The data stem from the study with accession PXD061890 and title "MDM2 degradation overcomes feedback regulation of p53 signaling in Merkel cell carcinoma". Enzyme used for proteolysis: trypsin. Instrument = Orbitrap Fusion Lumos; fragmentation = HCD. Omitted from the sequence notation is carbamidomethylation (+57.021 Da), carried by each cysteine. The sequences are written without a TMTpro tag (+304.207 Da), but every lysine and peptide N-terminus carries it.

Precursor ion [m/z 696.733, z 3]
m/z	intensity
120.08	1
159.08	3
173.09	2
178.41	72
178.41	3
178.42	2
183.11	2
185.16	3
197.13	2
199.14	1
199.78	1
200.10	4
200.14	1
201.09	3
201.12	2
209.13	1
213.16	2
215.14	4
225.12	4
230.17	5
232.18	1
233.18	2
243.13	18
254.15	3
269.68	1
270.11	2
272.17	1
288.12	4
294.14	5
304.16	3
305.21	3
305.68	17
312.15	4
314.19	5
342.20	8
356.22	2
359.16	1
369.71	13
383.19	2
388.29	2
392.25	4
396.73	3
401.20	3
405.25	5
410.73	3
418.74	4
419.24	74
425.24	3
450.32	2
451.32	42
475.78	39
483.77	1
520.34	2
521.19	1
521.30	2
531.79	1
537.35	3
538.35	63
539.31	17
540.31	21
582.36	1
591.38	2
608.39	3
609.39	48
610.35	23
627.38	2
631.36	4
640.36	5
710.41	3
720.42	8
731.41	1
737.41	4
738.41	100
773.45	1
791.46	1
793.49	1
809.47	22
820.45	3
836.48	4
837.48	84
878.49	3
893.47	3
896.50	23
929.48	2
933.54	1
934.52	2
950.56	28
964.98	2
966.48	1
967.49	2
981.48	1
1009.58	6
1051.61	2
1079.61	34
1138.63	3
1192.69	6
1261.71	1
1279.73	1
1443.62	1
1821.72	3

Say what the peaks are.
  451.32 y1 +K
  538.35 y2 +S
  269.68 y2++
  609.39 y3 +A
  809.47 y5 +AE
  896.50 y6 +S
  1009.58 y7 +L
  1138.63 y8 +E
  392.25 b1 +S
  539.31 b2 +F
  610.35 b3 +A
  738.41 b4 +Q
  837.48 b5 +V
  950.56 b6 +L
  1079.61 b7 +E
  1192.69 b8 +L
  1279.73 b9 +S
  520.34 y2-H2O
  591.38 y3-H2O
  720.42 y4-H2O
  791.46 y5-H2O
  878.49 y6-H2O
  731.41 y11-NH3++
  521.30 b2-H2O
  820.45 b5-NH3
  933.54 b6-NH3
  1261.71 b9-H2O
  582.36 a3
  710.41 a4
  1051.61 a7
  159.08 int(SA)
  173.09 int(AE-CO)
  183.11 int(LS-H2O)
  185.16 int(VL-CO)
  200.10 int(AQ)
  201.09 int(AE)
  201.12 int(LS)
  213.16 int(VL)
  215.14 int(LE-CO)
  225.12 int(LE-H2O)
  243.13 int(LE)
  270.11 int(SAE-H2O)
  288.12 int(SAE)
  342.20 int(VLE)
  356.22 int(LEL)
  359.16 int(SAEA)
  401.20 int(ELSA)
  120.08 imm(F)
  305.21 cleaved tag

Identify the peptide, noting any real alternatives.
SFAQVLELSAEASK (near certain)

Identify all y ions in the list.
y1, y2, y3, y5, y6, y7 and y8.